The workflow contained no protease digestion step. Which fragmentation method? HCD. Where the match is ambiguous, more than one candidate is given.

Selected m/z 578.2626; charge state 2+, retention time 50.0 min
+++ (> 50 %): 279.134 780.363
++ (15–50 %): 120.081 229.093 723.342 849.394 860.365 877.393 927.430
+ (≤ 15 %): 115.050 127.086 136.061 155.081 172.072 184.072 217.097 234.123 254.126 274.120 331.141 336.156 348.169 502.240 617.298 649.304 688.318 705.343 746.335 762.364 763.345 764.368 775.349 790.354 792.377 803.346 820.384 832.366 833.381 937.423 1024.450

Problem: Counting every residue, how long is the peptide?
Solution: Residues: 12.

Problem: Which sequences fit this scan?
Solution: {"GGNFGGRSSGPY": 0.99}

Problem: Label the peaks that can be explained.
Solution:
115.050 → b2
120.081 → imm F
127.086 → internal GP-CO
155.081 → internal GP
172.072 → internal GN
229.093 → b3
279.134 → y2
336.156 → y3
723.342 → y7
780.363 → y8
803.346 → b9-NH3
849.394 → a10
860.365 → b10-NH3
877.393 → b10
927.430 → y9
1024.450 → y10-NH3

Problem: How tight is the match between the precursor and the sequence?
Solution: That is an error of +0.1 ppm, since the calculated m/z is 578.2625.

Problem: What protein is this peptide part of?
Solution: Heterogeneous nuclear ribonucleoprotein A1 (HNRNPA1, P09651), residues 330 to 341; number of other genes with the same peptide: 1.